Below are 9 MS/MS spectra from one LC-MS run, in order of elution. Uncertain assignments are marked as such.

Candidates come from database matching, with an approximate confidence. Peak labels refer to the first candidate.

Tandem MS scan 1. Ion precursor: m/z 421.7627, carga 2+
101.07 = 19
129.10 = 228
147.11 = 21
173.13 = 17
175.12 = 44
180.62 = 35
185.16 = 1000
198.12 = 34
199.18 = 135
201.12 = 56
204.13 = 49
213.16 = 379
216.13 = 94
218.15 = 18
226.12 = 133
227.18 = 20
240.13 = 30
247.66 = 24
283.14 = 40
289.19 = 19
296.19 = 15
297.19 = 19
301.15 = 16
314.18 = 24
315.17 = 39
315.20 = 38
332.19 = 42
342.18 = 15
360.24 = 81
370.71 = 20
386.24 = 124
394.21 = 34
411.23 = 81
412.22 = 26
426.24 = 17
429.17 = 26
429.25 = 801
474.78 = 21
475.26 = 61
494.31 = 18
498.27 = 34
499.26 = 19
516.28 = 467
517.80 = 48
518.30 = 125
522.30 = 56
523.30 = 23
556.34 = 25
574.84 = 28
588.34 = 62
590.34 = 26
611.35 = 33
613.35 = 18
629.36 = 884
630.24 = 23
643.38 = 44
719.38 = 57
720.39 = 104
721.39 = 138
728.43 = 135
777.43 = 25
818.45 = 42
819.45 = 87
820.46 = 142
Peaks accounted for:
147.11: y1 +K
204.13: y2 +G
332.19: y3 +Q
429.25: y4 +P
516.28: y5 +S
629.36: y6 +I
728.43: y7 +V
213.16: b2 +LV
129.10: y1-H2O
314.18: y3-H2O
315.17: y3-NH3
411.23: y4-H2O
498.27: y5-H2O
611.35: y6-H2O
185.16: a2
173.13: IS-CO internal
198.12: PQ-CO internal
201.12: IS internal
226.12: PQ internal
283.14: PQG internal
101.07: imm Q
Top hit: LVISPQGK selected as M+1 - fairly confident
Modifications: none; Residues whose order the peaks leave open: none
Another precursor seems to contribute: LISKVMLDGKR/3 at m/z 420.59, with y1 175.12, b2 227.18, y3 360.24, y4 475.26, y5 588.34, y6 719.38

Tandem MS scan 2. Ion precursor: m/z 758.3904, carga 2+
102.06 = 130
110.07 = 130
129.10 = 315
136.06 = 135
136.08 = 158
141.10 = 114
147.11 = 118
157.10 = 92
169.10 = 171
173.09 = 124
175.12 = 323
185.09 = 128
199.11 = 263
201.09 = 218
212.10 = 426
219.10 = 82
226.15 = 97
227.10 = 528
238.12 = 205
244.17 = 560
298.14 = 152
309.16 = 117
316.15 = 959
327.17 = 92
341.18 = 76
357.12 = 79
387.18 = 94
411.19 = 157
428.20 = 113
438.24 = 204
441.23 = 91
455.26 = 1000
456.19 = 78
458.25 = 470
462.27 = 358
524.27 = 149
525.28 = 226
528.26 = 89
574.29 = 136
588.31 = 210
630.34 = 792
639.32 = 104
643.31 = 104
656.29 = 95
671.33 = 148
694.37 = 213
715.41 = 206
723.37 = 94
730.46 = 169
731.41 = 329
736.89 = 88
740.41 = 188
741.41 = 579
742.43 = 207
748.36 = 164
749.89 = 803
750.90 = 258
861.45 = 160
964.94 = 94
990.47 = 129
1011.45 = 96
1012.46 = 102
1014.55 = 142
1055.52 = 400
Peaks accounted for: nothing assigned
Top hit: no peptide assigned

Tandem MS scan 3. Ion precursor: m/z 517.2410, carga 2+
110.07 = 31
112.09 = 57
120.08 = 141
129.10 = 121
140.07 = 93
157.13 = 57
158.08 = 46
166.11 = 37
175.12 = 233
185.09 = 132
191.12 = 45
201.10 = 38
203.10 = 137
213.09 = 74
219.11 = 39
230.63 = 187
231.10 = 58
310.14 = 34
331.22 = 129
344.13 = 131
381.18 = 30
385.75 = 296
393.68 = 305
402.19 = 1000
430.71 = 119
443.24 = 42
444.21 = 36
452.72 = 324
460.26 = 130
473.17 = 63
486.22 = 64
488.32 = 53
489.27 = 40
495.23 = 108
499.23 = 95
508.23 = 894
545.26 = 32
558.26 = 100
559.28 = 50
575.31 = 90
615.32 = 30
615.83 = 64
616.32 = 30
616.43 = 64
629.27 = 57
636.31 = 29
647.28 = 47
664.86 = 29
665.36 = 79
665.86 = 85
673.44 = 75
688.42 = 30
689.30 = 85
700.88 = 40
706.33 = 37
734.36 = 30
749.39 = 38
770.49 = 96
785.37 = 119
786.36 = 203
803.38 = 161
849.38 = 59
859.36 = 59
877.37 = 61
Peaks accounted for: nothing assigned
Top hit: not identified

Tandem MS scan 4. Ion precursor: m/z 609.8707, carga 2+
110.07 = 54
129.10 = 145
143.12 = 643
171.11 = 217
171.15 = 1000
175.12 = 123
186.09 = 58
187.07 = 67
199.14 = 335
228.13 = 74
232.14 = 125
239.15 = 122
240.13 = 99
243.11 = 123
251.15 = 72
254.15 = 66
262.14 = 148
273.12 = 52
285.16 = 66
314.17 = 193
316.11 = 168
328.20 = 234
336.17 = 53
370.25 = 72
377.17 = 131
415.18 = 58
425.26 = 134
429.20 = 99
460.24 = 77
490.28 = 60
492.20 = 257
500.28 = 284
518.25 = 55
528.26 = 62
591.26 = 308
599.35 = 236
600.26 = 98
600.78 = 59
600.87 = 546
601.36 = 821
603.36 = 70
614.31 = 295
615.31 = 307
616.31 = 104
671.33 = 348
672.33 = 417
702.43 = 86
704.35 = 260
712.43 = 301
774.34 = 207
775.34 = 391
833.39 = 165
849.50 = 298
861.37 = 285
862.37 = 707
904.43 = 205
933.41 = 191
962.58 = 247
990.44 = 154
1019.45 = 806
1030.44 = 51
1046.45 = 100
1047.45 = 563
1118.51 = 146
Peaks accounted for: nothing assigned
Top hit: unassigned
Part of the spectrum fits: VVDAEIVDDDK/2 at m/z 609.30, with b2 199.14, y2 262.14, b3 314.17, y3 377.17, y4 492.20, y5 591.26, y6 704.35, y7 833.39, y8 904.43, y9 1019.45

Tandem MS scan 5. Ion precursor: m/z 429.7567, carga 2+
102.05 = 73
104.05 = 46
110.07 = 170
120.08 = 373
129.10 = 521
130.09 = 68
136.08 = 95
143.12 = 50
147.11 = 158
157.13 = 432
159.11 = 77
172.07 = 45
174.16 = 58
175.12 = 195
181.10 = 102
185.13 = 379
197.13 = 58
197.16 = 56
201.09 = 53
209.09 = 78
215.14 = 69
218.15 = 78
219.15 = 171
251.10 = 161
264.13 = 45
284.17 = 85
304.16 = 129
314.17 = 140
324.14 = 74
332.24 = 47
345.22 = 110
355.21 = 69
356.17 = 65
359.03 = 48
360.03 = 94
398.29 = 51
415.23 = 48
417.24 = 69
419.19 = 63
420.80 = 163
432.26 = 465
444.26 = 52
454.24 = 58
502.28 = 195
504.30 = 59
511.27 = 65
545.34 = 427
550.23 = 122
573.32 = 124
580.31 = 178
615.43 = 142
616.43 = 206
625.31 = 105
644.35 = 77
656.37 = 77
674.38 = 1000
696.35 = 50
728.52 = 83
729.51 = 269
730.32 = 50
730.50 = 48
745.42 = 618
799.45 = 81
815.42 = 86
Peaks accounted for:
175.12: y1 +R
345.22: y3 +GI
432.26: y4 +S
545.34: y5 +I
674.38: y6 +E
745.42: y7 +A
185.13: b2 +LA
314.17: b3 +E
415.23: y4-NH3
656.37: y6-H2O
157.13: a2
201.09: AE internal
102.05: imm E
Top hit: LAEISGIR - leaning; alternatively IAEIKER - doubtful

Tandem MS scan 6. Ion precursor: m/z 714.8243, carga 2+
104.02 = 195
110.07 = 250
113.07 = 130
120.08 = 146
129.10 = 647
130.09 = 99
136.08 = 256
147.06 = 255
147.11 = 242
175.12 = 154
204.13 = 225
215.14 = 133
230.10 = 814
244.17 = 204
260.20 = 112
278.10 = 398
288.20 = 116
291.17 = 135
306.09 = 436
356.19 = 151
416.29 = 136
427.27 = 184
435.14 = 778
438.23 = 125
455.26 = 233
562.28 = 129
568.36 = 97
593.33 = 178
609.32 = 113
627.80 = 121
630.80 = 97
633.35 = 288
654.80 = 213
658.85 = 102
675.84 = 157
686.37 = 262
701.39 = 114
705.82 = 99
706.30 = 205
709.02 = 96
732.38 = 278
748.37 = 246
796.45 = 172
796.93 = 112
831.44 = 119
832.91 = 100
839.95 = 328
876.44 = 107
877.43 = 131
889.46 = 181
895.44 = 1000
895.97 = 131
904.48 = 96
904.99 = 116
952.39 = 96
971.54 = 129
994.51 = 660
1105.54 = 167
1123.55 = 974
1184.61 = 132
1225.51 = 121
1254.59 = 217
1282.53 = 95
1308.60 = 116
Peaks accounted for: nothing assigned
Top hit: no confident match

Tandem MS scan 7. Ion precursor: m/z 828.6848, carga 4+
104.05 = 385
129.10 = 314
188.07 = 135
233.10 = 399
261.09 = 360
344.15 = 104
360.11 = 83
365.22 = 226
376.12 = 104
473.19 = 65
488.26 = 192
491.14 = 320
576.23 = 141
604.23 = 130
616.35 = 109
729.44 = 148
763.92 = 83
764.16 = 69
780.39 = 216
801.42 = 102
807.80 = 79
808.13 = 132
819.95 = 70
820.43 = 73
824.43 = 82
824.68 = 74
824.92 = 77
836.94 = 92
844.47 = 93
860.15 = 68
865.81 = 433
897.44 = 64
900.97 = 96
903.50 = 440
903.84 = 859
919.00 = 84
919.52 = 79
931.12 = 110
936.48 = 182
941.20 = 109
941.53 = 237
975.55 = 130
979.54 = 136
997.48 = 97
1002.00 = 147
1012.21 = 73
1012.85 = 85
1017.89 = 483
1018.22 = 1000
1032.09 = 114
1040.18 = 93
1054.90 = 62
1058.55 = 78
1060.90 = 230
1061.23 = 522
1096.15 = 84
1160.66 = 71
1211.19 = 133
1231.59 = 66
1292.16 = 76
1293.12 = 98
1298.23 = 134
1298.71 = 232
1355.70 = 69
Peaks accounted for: nothing assigned
Top hit: none found

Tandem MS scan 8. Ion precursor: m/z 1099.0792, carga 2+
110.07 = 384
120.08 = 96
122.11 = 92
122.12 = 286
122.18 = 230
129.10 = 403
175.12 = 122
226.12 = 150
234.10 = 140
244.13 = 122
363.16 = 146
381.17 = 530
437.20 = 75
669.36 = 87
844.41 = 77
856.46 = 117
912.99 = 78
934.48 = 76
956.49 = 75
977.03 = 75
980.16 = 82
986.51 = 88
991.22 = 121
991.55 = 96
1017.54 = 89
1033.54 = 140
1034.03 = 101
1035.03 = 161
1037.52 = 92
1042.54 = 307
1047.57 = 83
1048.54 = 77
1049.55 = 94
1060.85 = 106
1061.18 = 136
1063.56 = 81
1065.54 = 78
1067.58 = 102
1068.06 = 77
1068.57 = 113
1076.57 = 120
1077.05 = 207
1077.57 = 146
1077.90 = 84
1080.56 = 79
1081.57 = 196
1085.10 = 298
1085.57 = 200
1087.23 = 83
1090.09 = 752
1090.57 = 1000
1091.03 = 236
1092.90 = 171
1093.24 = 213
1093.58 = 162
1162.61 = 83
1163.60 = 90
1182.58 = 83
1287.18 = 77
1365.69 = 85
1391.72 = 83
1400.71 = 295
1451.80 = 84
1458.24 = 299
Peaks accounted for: nothing assigned
Top hit: no reliable match

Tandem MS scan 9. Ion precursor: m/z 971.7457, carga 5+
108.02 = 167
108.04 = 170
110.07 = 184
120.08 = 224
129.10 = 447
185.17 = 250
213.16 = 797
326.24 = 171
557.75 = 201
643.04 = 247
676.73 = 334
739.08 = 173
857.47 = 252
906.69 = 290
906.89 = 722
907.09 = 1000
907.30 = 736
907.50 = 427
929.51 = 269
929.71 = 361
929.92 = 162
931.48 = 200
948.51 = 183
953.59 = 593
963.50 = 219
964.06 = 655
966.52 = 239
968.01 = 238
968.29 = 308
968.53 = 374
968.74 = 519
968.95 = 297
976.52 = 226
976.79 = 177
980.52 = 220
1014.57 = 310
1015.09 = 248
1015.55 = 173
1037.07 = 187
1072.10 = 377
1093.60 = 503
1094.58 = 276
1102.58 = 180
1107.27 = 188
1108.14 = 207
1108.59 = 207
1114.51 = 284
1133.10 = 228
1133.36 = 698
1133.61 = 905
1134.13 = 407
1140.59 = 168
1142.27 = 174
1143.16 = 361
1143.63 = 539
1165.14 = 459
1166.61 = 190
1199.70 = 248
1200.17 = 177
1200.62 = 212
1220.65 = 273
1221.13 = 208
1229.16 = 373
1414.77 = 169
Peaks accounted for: nothing assigned
Top hit: unassigned

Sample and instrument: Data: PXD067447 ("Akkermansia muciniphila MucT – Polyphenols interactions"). Sampled organism(s): Akkermansia muciniphila ATCC BAA-835. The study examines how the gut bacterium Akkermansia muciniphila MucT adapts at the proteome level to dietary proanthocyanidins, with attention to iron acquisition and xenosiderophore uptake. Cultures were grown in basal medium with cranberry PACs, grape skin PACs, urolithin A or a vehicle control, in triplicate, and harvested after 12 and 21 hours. Sample details: strain: MucT (ATCC BAA-835); material: cells; medium: basal medium; treatment: vehicle control; time: 12 h. Digestion protease: trypsin. Acquisition details: instrument Orbitrap Exploris 480, fragmentation HCD.